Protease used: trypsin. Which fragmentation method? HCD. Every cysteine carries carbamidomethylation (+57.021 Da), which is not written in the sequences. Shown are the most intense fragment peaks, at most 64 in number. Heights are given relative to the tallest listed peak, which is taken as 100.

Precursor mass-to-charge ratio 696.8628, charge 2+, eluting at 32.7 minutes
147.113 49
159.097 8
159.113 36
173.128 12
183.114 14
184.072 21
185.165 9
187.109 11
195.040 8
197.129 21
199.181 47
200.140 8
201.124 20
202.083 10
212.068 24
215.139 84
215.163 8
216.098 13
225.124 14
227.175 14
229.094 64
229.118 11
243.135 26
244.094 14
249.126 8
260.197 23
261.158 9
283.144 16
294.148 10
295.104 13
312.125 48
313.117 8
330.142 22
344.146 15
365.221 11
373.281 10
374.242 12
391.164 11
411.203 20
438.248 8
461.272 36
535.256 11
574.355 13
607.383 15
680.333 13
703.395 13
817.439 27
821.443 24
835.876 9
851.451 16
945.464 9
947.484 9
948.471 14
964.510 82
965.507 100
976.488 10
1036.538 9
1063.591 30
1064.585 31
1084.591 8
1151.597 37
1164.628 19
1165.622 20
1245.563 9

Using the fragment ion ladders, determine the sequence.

In neutral form, the 2+ precursor at m/z 696.8628 has a mass of 1391.711 Da.

y ladder, starting at 19.018 for water plus a proton, read from the C-terminus:
y1 147.113: +128.095 = K
y2 260.197: +113.084 = L/I
y3 374.242: +114.045 = N
y4 461.272: +87.030 = S
y5 574.355: +113.083 = L/I
y6 703.395: +129.040 = E
y7 817.439: +114.044 = N
y8 964.510: +147.071 = F
y9 1063.591: +99.081 = V
y10 1164.628: +101.037 = T
How far from the last y ion to MH+? 228.09 = perhaps M + P, or N + N (order unknown)

Here is the b series, read from the N-terminus and starting from a proton (1.007):
b2 229.094: +228.087 = perhaps M + P, or N + N (order unknown)
b3 330.142: +101.048 = T

That gives [228.087]TVFNELSNLK; these steps do not settle the rest. Read L as L or I.

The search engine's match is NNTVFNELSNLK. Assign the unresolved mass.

The gap of 228.087 is NN, calculated 228.086.
The peptide's calculated mass is 1391.704 Da.

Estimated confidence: 0.99
What each peak is: 147.113 = y1; 212.068 = b2-NH3; 229.094 = b2; 260.197 = y2; 313.117 = b3-NH3; 330.142 = b3; 374.242 = y3; 391.164 = FNE internal; 411.203 = b4-H2O; 461.272 = y4; 574.355 = y5; 703.395 = y6; 817.439 = y7; 947.484 = y8-NH3; 964.510 = y8; 1063.591 = y9; 1164.628 = y10; 1165.622 = y10 isotope